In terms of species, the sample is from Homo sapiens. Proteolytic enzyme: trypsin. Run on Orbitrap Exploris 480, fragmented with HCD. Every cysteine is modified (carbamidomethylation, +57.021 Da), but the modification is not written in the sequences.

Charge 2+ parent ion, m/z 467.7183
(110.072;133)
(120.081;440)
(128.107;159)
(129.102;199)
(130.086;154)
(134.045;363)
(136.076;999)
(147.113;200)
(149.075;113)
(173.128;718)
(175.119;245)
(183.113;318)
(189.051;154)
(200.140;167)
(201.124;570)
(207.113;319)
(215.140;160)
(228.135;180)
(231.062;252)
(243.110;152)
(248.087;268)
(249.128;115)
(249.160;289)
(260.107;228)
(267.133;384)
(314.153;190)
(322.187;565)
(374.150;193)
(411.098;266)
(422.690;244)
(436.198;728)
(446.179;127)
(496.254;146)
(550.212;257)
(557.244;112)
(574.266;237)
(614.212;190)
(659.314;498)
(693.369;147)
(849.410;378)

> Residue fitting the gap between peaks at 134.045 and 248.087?
The residue mass of asparagine (N) is 114.043, which matches the gap of 114.042.

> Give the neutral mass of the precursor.
933.422 Da = 2 × (m/z − 1.00728).

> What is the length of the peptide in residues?
A total of 8 residues.

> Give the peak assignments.
134.05 (y1+ +D); 248.09 (y2+ +N); 201.12 (b2+ +VT); 574.27 (b5+ +MQN); 231.06 (y2-NH3+); 183.11 (b2-H2O+); 314.15 (b3-H2O+); 557.24 (b5-NH3+); 173.13 (a2+); 374.15 (internal MQN)

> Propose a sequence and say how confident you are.
VTMQNLND
Confidence: high
Alternatives: none found